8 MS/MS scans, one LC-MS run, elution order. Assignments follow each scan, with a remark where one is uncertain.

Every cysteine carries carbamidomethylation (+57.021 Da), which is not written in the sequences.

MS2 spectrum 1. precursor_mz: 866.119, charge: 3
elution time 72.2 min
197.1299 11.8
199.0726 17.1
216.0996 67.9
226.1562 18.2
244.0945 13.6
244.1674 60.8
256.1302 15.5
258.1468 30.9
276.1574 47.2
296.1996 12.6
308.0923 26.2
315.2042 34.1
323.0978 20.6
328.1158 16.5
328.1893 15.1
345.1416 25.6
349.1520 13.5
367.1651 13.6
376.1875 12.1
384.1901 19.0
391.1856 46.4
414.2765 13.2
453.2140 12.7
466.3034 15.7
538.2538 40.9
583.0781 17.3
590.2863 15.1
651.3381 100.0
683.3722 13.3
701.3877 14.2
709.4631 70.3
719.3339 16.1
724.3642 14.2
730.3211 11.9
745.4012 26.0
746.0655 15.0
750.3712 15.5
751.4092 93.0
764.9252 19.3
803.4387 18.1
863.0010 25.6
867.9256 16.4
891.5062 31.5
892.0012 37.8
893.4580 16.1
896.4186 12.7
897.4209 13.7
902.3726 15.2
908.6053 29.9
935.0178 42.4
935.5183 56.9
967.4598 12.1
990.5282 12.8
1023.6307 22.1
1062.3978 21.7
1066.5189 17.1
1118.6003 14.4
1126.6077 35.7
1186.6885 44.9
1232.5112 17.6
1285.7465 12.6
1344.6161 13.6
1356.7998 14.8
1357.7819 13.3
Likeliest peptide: TNEPGTQSGPVGDAVYDAKPVVVAPK, 99%
Elemental formula: C114H182N30O39
Calculated mass: 2595.3180 Da
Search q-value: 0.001
Termini: one end was not made by the enzyme
Assignments: 751.41 [y23+++] | 709.46 [y7] | 216.10 [b2] | 244.17 [y2] | 935.52 [y19++ isotope] | 1186.69 [y11] | 935.02 [y19++] | 892.00 [y18++ isotope] | 1126.61 [y23++] | 315.20 [y3] | 891.51 [y18++] | 908.61 [y9] | 345.14 [b3] | 863.00 [y17++] | 1023.63 [y10] | 764.93 [y15++] | 384.19 [int. PGTQ] | 226.16 [y2-H2O] | 199.07 [b2-NH3] | 328.12 [b3-NH3] | 466.30 [int. PVVVA] | 256.13 [int. PGT] | 1356.80 [y13] | 244.09 [int. GDA] | 414.28 [y4] | 990.53 [y20-NH3++] | 296.20 [int. PVV] | 1285.75 [y12]

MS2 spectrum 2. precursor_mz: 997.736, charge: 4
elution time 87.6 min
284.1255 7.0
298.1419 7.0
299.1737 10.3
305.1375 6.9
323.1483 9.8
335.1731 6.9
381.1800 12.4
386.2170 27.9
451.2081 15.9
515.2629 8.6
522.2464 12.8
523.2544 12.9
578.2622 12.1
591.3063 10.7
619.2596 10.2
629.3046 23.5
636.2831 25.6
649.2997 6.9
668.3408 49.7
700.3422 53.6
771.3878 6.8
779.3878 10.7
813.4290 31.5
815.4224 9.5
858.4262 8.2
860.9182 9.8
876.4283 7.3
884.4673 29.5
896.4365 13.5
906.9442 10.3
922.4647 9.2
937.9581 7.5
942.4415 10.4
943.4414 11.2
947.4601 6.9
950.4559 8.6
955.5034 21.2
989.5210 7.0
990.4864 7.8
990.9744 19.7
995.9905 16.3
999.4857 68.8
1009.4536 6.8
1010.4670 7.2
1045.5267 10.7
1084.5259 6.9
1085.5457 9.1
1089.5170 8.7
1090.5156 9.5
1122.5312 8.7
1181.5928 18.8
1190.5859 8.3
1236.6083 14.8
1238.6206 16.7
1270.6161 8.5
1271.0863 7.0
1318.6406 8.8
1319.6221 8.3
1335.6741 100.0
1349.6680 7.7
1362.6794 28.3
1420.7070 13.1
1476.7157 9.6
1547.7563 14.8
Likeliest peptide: unknown

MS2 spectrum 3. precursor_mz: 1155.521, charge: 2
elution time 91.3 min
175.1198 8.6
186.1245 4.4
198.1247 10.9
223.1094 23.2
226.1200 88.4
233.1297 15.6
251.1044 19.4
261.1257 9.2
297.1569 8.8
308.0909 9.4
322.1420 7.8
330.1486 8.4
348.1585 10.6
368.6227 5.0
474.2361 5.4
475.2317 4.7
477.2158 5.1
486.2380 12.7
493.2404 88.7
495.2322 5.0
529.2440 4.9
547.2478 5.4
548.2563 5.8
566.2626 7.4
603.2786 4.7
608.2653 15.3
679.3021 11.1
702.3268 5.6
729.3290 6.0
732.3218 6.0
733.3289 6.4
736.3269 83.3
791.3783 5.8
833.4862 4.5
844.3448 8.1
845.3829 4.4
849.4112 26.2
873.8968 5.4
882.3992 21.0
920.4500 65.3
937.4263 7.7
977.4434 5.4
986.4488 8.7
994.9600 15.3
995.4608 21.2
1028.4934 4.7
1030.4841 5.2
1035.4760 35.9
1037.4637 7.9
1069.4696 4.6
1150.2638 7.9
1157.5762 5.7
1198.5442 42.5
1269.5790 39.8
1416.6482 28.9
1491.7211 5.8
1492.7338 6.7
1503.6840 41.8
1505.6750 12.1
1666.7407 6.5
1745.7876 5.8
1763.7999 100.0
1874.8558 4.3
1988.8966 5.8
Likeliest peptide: SYAPQPYSFAYDAIGADGSSSR, 90%
Elemental formula: C102H144N26O36
Calculated mass: 2309.0237 Da
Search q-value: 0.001
Termini: one end was not made by the enzyme
Assignments: 1763.80 [y17] | 493.24 [y5] | 226.12 [int. PQ] | 736.33 [y8] | 920.45 [y10] | 1198.54 [y12] | 1503.68 [y15] | 1269.58 [y13] | 1035.48 [y11] | 1416.65 [y14] | 849.41 [y9] | 223.11 [a2] | 995.46 [y19++ isotope] | 882.40 [y17++] | 251.10 [b2] | 233.13 [int. PY-CO] | 994.96 [y19++] | 608.27 [y6] | 486.24 [int. PQPY] | 679.30 [y7] | 198.12 [int. PQ-CO] | 348.16 [int. PYS] | 261.13 [int. PY] | 297.16 [int. APQ] | 986.45 [y19-NH3++] | 175.12 [y1] | 330.15 [int. PYS-H2O] | 322.14 [b3] | 937.43 [y18-H2O++] | 566.26 [int. PYSFA] | 1666.74 [y16] | 729.33 [int. PYSFAY] | 1745.79 [y17-H2O] | 1988.90 [y19] | 873.90 [y17-NH3++] | 1030.48 [y20++] | 529.24 [b5-H2O] | 475.23 [y5-H2O]

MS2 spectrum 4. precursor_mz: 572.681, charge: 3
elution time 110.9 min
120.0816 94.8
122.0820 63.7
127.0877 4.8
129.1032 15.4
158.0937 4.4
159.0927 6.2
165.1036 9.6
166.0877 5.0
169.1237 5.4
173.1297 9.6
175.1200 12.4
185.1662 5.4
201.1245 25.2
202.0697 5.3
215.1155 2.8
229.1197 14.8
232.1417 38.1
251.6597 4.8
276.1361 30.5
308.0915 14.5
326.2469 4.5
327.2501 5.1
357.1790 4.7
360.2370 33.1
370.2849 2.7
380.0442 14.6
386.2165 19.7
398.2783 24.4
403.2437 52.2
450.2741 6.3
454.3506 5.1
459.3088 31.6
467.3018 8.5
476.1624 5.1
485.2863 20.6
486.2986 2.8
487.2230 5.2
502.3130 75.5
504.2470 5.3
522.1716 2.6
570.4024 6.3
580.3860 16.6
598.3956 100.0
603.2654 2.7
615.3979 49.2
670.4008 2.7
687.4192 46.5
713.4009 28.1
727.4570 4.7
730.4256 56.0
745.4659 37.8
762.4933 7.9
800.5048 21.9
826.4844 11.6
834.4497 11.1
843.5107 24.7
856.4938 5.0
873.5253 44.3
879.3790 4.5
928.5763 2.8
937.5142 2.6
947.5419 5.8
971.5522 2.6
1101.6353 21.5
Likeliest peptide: KGVLSIFQLDLVK[Carbamyl]GR, 90%
Elemental formula: C78H134N22O21
Calculated mass: 1715.0094 Da
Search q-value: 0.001
Assignments: 598.40 [b6] | 120.08 [immonium F] | 502.31 [y4] | 730.43 [y6] | 403.24 [y3] | 615.40 [y5] | 873.53 [b8] | 232.14 [y2] | 745.47 [b7] | 276.14 [int. FQ] | 713.40 [y6-NH3] | 201.12 [int. LS] | 843.51 [y7] | 398.28 [b4] | 1101.64 [b10] | 485.29 [y4-NH3] | 386.22 [y3-NH3] | 580.39 [b6-H2O] | 229.12 [int. LD] | 175.12 [y1] | 826.48 [y7-NH3] | 173.13 [int. LS-CO] | 467.30 [b5-H2O] | 570.40 [a6] | 504.25 [int. FQLD] | 856.49 [b8-NH3] | 251.66 [y4++] | 357.18 [int. QLD] | 727.46 [b7-H2O] | 158.09 [y1-NH3] | 215.12 [y2-NH3] | 370.28 [a4]

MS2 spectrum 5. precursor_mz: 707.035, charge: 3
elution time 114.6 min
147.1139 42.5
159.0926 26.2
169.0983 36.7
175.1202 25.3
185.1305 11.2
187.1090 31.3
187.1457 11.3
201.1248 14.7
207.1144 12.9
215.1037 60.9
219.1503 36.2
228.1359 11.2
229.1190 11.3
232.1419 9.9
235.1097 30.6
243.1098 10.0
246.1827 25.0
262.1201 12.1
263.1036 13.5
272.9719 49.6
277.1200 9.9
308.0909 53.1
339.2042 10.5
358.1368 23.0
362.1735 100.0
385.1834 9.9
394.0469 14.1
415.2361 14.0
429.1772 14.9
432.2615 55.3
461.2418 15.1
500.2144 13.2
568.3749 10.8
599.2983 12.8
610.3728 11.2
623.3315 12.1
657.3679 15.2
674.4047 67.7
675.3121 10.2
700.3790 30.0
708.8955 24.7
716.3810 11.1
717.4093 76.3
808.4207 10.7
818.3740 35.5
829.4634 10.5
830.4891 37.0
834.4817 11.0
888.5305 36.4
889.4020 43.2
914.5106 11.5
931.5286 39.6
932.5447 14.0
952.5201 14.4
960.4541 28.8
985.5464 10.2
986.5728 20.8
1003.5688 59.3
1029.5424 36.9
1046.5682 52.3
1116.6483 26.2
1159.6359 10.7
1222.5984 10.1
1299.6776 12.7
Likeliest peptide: VDFVDGGQAAIDTINK[Carbamyl]WVK, 90%
Elemental formula: C95H147N25O30
Calculated mass: 2118.0746 Da
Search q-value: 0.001
Assignments: 362.17 [b3] | 717.41 [y5] | 215.10 [b2] | 432.26 [y3] | 1046.57 [y8] | 889.40 [b9] | 147.11 [y1] | 931.53 [y7] | 830.49 [y6] | 1029.54 [y8-NH3] | 818.37 [b8] | 187.11 [a2] | 235.11 [int. DF-CO] | 700.38 [y5-NH3] | 960.45 [b10] | 159.09 [immonium W] | 246.18 [y2] | 358.14 [int. DGGQ] | 461.24 [b4] | 201.12 [int. ID-CO] | 415.24 [y3-NH3] | 263.10 [int. DF] | 914.51 [y7-NH3] | 229.12 [int. ID] | 228.14 [int. IN] | 185.13 [int. AI] | 1159.64 [y9] | 243.11 [int. GGQ]

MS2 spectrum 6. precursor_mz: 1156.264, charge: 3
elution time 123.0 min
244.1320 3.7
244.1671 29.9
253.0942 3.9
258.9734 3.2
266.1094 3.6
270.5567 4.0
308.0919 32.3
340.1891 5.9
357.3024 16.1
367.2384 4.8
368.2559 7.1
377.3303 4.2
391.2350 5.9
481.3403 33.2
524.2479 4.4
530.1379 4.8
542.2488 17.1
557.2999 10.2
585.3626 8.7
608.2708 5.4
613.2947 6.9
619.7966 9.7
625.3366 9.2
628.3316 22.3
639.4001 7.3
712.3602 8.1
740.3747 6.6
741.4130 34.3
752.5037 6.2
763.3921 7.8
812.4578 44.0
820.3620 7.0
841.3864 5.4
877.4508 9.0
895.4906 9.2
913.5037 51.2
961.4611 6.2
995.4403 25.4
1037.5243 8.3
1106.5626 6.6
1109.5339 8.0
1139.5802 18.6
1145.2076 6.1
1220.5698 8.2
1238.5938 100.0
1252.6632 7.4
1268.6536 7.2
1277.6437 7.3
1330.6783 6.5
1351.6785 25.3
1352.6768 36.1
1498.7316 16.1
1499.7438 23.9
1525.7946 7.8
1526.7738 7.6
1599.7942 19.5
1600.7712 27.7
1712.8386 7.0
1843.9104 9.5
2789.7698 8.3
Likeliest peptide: KADELALATPELSDAVELTFLPTYHDSFFPK picked at isotope +1, 99%
Elemental formula: C161H241N35O50
Calculated mass: 3464.7392 Da
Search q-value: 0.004
Assignments: 1238.59 [y10] | 913.50 [b9] | 812.46 [b8] | 1352.68 [y11 isotope] | 741.41 [b7] | 244.17 [y2] | 1351.68 [y11] | 1499.74 [y12 isotope] | 628.33 [b6] | 1599.79 [y13] | 1139.58 [b11] | 542.25 [int. PELSD] | 1498.73 [y12] | 557.30 [b5] | 619.80 [y10++] | 895.49 [b9-H2O] | 625.34 [y5] | 877.45 [b17++] | 1220.57 [y10-H2O] | 763.39 [b15++] | 1525.79 [b15] | 1252.66 [b12] | 1712.84 [y14] | 740.37 [y6] | 391.24 [y3] | 340.19 [int. PEL] | 253.09 [int. HD]

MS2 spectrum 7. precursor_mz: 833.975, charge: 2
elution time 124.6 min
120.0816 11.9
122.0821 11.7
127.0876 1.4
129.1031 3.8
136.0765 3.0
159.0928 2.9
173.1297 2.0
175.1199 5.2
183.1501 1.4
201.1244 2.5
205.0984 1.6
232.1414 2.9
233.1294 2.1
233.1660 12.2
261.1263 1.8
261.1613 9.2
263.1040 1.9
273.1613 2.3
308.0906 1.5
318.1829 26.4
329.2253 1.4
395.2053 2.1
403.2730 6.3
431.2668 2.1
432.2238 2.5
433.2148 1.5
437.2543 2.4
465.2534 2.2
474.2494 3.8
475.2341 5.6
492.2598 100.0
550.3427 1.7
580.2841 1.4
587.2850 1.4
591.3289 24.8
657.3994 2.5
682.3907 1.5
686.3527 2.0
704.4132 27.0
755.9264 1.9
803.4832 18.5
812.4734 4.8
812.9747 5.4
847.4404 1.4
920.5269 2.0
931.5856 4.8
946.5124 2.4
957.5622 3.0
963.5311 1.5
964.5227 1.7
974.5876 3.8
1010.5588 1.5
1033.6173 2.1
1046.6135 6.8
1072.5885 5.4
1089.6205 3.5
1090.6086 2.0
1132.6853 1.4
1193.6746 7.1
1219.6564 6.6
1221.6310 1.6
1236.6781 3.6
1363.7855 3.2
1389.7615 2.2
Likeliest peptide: IFGLFDK[Carbamyl]VLVPYGR, 90%
Elemental formula: C81H123N19O19
Calculated mass: 1665.9243 Da
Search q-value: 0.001
Assignments: 492.26 [y4] | 704.41 [y6] | 318.18 [b3] | 591.33 [y5] | 803.48 [y7] | 233.17 [a2] | 120.08 [immonium F] | 261.16 [b2] | 1219.66 [y10-NH3] | 403.27 [a4] | 475.23 [y4-NH3] | 1072.59 [y9-NH3] | 175.12 [y1] | 474.25 [y4-H2O] | 974.59 [y8] | 1236.68 [y10] | 1089.62 [y9] | 136.08 [immonium Y] | 957.56 [y8-NH3] | 232.14 [y2] | 946.51 [b8-NH3] | 465.25 [int. FGLF] | 1389.76 [y12-NH3] | 431.27 [b4] | 233.13 [int. PY-CO] | 395.21 [y3] | 263.10 [int. FD] | 261.13 [int. PY] | 205.10 [int. FG] | 963.53 [b8] | 847.44 [b7-NH3]

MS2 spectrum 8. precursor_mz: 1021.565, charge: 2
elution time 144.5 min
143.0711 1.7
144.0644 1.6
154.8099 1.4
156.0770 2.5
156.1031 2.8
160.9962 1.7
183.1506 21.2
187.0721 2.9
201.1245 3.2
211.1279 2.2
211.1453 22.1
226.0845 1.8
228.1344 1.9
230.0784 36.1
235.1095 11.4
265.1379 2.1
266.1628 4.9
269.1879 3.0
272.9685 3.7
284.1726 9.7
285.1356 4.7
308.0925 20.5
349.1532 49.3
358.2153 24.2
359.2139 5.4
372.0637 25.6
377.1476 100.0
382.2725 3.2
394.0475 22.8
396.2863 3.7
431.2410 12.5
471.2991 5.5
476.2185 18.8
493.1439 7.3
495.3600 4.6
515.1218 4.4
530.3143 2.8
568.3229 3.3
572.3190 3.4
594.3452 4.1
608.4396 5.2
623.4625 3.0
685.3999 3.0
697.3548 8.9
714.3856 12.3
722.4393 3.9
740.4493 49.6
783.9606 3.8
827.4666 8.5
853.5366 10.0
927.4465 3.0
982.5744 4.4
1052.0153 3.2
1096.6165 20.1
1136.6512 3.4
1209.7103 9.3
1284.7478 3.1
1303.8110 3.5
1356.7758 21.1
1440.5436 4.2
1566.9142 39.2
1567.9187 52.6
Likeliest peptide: [Carbamyl]-ADFVPIFLNEIPLVFHK, 85%; else another sequence or form, 15%
Elemental formula: C100H148N22O24
Calculated mass: 2041.1037 Da
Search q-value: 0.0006
Assignments: 377.15 [b3] | 1567.92 [y13 isotope] | 740.45 [y6] | 349.15 [a3] | 1566.91 [y13] | 230.08 [b2] | 358.22 [int. PIF] | 211.15 [int. PI] | 183.15 [int. PI-CO] | 1356.78 [y11] | 1096.62 [y9] | 476.22 [b4] | 431.24 [y3] | 714.39 [int. PIFLNE] | 853.54 [y7] | 284.17 [y2] | 1209.71 [y10] | 471.30 [int. PIFL] | 266.16 [y2-H2O] | 285.14 [int. FH] | 982.57 [y8] | 594.35 [int. PLVFH] | 783.96 [y13++] | 530.31 [y4] | 228.13 [int. LN]

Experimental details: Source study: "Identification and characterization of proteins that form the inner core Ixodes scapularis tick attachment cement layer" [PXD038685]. The study's record names Ixodes scapularis and Oryctolagus cuniculus. Laser-captured cement from skin cryosections extracted in urea buffer, reduced (TCEP), alkylated (iodoacetamide), trypsin-digested in solution; nanoflow reversed-phase C18 LC-MS/MS on Easy NanoLC II with Q Exactive, searched against tick and rabbit proteins. The sample: extract: urea protein extract, trypsin digest. Protein digestion was performed with trypsin. Acquired on Q Exactive HF.